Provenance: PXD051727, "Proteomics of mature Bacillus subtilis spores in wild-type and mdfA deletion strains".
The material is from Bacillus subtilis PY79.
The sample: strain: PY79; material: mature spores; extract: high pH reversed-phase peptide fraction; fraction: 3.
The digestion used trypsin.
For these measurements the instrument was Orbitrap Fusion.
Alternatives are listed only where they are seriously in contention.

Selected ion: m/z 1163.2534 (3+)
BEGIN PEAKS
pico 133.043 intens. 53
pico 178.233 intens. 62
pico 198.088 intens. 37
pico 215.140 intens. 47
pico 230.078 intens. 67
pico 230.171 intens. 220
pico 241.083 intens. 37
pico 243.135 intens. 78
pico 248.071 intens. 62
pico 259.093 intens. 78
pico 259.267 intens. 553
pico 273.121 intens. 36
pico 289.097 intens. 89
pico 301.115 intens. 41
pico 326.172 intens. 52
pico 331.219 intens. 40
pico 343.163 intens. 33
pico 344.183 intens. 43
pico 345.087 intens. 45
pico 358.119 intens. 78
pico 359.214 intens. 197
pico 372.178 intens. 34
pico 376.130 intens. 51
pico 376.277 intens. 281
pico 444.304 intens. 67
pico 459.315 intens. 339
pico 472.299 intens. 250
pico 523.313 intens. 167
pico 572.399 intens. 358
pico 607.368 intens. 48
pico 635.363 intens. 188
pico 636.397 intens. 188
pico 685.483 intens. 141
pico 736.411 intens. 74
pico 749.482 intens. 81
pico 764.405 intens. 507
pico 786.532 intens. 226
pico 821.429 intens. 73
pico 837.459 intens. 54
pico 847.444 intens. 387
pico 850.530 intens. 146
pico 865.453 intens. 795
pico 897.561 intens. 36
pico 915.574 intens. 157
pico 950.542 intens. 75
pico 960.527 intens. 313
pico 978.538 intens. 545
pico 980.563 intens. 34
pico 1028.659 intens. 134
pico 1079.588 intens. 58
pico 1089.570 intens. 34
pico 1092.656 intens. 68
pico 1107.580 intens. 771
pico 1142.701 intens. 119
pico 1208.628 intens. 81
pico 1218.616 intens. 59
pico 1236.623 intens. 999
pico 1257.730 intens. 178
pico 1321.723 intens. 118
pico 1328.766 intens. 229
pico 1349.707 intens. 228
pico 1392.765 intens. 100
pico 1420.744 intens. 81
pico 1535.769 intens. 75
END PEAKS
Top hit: (tmt)-EIYETLEEIADSC(cam)QSVANNLETIIM(ox)K(tmt)
How sure: almost certain, 99%
Alternative assignments: none in contention
Precursor error: -3.8 ppm | Intensity explained: 85% | Bond coverage: 17 of 25 | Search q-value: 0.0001 | Species: Bacillus subtilis | Measured neutral mass: 3486.738 Da
Fragment assignments: b8 = 1236.623, b5 = 865.453, b7 = 1107.580, b6 = 978.538, b4 = 764.405, b5-H2O = 847.444, y3-CH4SO = 572.399, y2-CH4SO = 459.315, b6-H2O = 960.527, y1 = 376.277, b2 = 472.299, b9 = 1349.707, y5-CH4SO = 786.532, cleaved tag = 230.171, b1 = 359.214, y3 = 636.397, b3 = 635.363, y2 = 523.313, y6-CH4SO = 915.574, y5 = 850.530, y4-CH4SO = 685.483, y7-CH4SO = 1028.659, y8-CH4SO = 1142.701, int C(cam)Q = 289.097, y4 = 749.482, a8 = 1208.628, b10 = 1420.744, int LE = 243.135, int SC(cam)Q-H2O = 358.119, int EE = 259.093, b11 = 1535.769, a6 = 950.542, a4 = 736.411, y7 = 1092.656, a2 = 444.304, int SC(cam) = 248.071, b8-H2O = 1218.616, a7 = 1079.588, a5 = 837.459, C(cam) immonium = 133.043, int ETL-H2O = 326.172, int SC(cam)Q = 376.130, a3 = 607.368, int TL = 215.140, int ETL = 344.183, a1 = 331.219, int EE-H2O = 241.083, b7-H2O = 1089.570, int LEE = 372.178